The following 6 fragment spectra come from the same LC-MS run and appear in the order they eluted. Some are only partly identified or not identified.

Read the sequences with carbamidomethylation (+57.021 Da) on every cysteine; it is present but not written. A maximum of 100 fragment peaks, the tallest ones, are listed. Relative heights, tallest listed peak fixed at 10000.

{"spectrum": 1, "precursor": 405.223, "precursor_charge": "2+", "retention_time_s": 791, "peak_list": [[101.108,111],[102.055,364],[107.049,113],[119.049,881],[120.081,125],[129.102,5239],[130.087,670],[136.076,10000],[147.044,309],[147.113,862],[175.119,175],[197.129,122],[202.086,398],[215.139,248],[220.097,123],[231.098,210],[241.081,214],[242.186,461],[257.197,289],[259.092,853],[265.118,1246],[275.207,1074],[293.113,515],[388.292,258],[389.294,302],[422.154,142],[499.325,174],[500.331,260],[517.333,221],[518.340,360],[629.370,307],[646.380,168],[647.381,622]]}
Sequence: YESGLIK, probability 55%
Labelled peaks:
Imm-K	101.108
Imm-E	102.055
y1-H2O	129.102
y1-NH3	130.087
Imm-Y	136.076
y1	147.113
y2-H2O	242.186
a2	265.118
b2	293.113
y5-H2O	499.325
y5	517.333
y6	646.380

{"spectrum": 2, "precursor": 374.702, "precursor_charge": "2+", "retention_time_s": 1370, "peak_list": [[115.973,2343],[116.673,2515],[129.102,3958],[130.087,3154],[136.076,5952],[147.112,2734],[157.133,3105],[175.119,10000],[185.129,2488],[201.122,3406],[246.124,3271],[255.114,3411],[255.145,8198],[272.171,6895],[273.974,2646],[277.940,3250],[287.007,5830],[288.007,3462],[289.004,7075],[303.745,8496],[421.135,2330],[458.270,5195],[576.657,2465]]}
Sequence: unidentified

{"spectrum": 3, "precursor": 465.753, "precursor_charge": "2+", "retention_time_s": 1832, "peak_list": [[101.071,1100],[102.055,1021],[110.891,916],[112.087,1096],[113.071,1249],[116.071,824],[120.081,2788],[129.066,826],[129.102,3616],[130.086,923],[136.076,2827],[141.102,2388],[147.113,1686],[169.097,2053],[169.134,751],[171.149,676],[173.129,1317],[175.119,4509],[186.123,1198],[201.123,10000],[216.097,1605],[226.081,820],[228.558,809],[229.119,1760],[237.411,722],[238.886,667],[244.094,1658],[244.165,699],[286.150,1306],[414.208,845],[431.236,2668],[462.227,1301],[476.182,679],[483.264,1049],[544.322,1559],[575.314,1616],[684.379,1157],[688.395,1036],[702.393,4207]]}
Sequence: DLGTLGAQR, probability 80%
Labelled peaks:
Imm-Q	101.071
Imm-R-NH3	112.087
int(GA)	129.066
y1	175.119
a2	201.123
b2	229.119
y2-NH3	286.150
y4-NH3	414.208
y4	431.236
y5	544.322
y7-H2O	684.379
y7	702.393

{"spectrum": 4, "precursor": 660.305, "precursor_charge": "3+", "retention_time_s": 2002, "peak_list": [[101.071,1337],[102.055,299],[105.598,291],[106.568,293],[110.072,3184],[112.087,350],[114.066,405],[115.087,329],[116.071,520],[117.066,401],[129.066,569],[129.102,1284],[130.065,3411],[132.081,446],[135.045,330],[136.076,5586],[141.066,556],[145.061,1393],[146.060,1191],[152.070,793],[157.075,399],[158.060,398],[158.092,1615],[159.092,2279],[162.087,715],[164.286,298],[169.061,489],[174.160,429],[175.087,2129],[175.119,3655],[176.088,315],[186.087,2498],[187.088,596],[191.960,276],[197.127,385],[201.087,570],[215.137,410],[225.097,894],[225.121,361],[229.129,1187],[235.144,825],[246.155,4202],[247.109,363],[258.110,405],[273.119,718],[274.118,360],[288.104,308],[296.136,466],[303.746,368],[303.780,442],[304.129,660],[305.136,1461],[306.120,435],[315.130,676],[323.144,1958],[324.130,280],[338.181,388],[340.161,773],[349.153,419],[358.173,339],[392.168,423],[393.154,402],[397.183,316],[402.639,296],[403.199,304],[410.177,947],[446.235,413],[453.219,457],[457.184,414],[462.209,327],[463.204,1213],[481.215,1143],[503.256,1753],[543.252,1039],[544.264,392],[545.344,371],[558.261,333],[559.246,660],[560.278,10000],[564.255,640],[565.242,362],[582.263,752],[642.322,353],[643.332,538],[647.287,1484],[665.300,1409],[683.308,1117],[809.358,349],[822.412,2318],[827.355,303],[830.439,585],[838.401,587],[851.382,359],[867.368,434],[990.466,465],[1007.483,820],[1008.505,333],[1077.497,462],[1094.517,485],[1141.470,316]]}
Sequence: not identified

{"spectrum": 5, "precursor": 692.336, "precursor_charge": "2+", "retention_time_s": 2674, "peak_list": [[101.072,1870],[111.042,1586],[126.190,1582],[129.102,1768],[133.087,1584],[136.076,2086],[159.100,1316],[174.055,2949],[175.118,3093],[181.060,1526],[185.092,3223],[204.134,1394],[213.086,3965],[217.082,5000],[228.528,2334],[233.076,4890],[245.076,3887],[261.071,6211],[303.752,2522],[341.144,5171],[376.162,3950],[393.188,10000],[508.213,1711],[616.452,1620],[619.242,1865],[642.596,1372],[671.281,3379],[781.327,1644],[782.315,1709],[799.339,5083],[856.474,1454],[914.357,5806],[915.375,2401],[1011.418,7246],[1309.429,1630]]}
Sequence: unassigned

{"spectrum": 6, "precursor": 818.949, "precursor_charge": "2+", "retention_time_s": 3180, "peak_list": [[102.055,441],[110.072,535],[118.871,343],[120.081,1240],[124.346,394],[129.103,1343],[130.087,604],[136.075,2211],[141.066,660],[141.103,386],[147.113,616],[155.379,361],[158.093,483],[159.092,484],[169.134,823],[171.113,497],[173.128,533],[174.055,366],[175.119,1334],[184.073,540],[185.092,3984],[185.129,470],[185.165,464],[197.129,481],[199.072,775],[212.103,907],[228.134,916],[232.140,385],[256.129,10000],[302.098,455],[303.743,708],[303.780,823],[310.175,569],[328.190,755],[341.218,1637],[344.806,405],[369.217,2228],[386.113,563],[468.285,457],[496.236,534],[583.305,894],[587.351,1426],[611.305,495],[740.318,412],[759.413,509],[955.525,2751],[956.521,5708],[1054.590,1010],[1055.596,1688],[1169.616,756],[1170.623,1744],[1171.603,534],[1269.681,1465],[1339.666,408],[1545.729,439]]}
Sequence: no reliable match

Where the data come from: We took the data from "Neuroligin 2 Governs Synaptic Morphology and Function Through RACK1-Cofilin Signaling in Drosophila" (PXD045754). Sample from Drosophila melanogaster. The study asks how Drosophila Neuroligin 2 (DNlg2) controls F-actin assembly at the neuromuscular junction. Mass spectrometry was used to find DNlg2-interacting proteins. One experiment used GFP-Trap pull-down of EGFP-tagged DNlg2 against a GFP-only control. The other used GST pull-downs of the extracellular and intracellular DNlg2 fragments incubated with adult fly head lysate. Experimental condition: extract: affinity pull-down. Proteolysis: trypsin. MS2 spectra: HCD, acquired on Q Exactive.